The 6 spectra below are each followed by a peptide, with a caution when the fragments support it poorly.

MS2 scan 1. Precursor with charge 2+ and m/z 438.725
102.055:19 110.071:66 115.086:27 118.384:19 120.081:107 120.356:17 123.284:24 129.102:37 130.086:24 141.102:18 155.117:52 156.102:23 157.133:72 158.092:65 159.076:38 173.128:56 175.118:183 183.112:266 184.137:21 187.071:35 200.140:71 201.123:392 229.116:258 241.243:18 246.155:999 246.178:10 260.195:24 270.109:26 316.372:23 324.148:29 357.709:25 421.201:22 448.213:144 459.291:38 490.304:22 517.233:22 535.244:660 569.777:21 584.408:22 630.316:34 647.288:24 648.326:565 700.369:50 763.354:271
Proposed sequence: LDISSDAR - 95%
Calculated mass: 875.4349 Da; Share of listed intensity explained: 74%; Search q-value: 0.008; From protein: non-chaperonin molecular chaperone ATPase (DASC09_016830, A0AAV5QHV0); Precursor neutral mass: 875.435 Da
Fragment matches: {"y1-NH3+": 158.092, "DA-CO internal": 159.076, "y1+": 175.118, "DA internal": 187.071, "a2+": 201.123, "b2+": 229.116, "y2+": 246.155, "y4+": 448.213, "y5-H2O+": 517.233, "y5+": 535.244, "y6-H2O+": 630.316, "y6+": 648.326, "y7+": 763.354}

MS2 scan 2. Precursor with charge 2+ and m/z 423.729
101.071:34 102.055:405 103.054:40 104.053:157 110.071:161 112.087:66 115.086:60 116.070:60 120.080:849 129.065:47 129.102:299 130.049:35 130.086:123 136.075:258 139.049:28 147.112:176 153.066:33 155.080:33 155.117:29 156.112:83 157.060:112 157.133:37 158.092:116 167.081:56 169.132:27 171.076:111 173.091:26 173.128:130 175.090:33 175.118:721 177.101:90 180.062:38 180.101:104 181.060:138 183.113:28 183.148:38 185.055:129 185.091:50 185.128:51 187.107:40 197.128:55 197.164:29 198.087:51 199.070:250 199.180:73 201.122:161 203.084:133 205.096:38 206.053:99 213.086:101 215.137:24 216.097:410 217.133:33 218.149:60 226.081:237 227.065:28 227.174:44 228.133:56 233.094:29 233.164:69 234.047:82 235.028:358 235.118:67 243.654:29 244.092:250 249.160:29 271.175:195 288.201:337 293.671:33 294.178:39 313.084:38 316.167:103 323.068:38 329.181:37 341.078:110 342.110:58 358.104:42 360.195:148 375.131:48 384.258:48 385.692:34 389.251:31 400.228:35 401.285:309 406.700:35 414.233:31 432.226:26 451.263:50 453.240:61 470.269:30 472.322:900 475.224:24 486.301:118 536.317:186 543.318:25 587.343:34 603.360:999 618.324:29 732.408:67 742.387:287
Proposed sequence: NEMALLR - 95%
Calculated mass: 845.4429 Da; Share of listed intensity explained: 44%; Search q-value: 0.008; From protein: Ubiquinol--cytochrome-c reductase subunit (DASC09_014160, A0AAV5QHD9); Precursor neutral mass: 845.443 Da
Fragment matches: {"imm. E": 102.055, "imm. M": 104.053, "imm. R-NH3": 112.087, "y1-NH3+": 158.092, "y1+": 175.118, "a2+": 216.097, "b2-H2O+": 226.081, "b2-NH3+": 227.065, "b2+": 244.092, "y2-NH3+": 271.175, "y2+": 288.201, "y5-NH3++": 293.671, "MAL internal": 316.167, "b3-NH3+": 358.104, "b3+": 375.131, "y3-NH3+": 384.258, "y3+": 401.285, "y4+": 472.322, "y5+": 603.360, "y6+": 732.408}

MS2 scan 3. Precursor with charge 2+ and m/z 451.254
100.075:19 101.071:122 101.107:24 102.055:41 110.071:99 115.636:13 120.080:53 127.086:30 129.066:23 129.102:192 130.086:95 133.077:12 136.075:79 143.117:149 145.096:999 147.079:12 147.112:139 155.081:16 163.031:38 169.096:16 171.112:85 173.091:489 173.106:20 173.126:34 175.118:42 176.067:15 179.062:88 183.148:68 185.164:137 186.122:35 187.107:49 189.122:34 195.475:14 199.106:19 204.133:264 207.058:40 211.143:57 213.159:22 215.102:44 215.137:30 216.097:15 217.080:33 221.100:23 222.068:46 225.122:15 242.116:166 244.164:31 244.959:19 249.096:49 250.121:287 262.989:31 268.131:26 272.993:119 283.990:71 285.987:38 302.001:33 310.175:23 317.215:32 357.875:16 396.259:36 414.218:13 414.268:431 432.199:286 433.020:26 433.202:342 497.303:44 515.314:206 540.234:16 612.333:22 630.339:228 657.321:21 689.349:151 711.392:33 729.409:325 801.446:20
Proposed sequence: TAVDTPLGK - 99%
Calculated mass: 900.4916 Da; Share of listed intensity explained: 59%; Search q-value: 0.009; From protein: Pentafunctional AROM polypeptide (DASC09_047580, A0AAV5QRL4); Precursor neutral mass: 900.493 Da
Fragment matches: {"imm. K": 101.107, "y1-H2O+": 129.102, "y1-NH3+": 130.086, "AV-CO internal": 143.117, "a2+": 145.096, "y1+": 147.112, "b2-H2O+": 155.081, "AV internal": 171.112, "b2+": 173.091, "PL-CO internal": 183.148, "y2-H2O+": 186.122, "y2-NH3+": 187.107, "TP internal": 199.106, "y2+": 204.133, "PL internal": 211.143, "VD internal": 215.102, "DT internal": 217.080, "a3+": 244.164, "y3+": 317.215, "y4-H2O+": 396.259, "y4+": 414.268, "y5-H2O+": 497.303, "y5+": 515.314, "y6-H2O+": 612.333, "y6+": 630.339, "y7-H2O+": 711.392, "y7+": 729.409}

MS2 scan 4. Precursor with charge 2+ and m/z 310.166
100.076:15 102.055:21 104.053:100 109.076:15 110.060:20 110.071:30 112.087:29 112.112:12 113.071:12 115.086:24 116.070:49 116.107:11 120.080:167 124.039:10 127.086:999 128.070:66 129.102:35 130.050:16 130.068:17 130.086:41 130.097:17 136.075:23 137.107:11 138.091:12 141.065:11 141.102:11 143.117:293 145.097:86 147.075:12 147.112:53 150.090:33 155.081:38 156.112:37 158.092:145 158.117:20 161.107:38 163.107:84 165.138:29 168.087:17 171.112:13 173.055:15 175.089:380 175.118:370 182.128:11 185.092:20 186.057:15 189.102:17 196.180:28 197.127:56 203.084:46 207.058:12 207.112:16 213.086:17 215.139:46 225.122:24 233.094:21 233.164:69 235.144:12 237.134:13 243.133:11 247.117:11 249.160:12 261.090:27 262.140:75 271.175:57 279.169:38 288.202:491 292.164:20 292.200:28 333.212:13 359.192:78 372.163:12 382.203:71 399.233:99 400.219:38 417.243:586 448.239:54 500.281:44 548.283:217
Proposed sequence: none found
Precursor neutral mass: 618.317 Da

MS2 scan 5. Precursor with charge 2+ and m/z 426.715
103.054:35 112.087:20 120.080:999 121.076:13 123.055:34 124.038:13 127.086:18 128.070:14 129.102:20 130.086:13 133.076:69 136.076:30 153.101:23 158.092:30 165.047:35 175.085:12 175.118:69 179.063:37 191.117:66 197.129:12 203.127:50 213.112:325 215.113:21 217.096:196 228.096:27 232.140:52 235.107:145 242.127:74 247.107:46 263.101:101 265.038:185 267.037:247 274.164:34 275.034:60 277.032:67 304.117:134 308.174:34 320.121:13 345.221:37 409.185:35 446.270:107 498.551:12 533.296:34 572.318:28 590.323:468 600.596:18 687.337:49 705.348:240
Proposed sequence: FDGSTIGR - 98%
Calculated mass: 851.4137 Da; Share of listed intensity explained: 55%; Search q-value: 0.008; From protein: 17-beta-hydroxysteroid dehydrogenase-like protein (DASC09_006870, A0AAV5QFG3); Precursor neutral mass: 851.415 Da
Fragment matches: {"imm. R-NH3": 112.087, "imm. F": 120.080, "y1-NH3+": 158.092, "y1+": 175.118, "y2-NH3+": 215.113, "y2+": 232.140, "a2+": 235.107, "b2+": 263.101, "b3+": 320.121, "y3+": 345.221, "y4+": 446.270, "y5+": 533.296, "y6-H2O+": 572.318, "y6+": 590.323, "y7-H2O+": 687.337, "y7+": 705.348}

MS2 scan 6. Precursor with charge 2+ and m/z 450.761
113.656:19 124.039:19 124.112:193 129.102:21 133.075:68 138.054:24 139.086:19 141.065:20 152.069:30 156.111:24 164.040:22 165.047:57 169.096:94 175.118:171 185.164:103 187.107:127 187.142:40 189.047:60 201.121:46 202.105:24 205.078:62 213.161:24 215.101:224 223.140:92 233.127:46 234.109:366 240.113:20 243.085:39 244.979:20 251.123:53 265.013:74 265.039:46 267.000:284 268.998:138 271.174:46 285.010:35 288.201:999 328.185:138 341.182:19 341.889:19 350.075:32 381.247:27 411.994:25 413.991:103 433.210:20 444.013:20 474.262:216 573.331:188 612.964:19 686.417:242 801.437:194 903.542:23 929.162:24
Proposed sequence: VDLVADIR - 90%
Calculated mass: 899.5076 Da; Share of listed intensity explained: 50%; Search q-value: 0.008; From protein: Deoxyhypusine synthase (DASC09_044110, A0AAV5QRB1); Precursor neutral mass: 899.507 Da
Fragment matches: {"y1+": 175.118, "a2+": 187.107, "b2+": 215.101, "y2-NH3+": 271.174, "y2+": 288.201, "b3+": 328.185, "y4+": 474.262, "y5+": 573.331, "y6+": 686.417, "y7+": 801.437}

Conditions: Sample from Saccharomycopsis capsularis. Conditions of this sample: strain: NRRL Y-17639; genotype: tRNA-Leu(CAG) deletion; material: cells; treatment: sporulation condition; medium: YM agar; time: 24 days at 25 °C. Proteolysis: trypsin. The mass spectrometer used for acquisition was Q Exactive. Where isotope peaks gave a fragment's charge, it was converted to its singly charged m/z.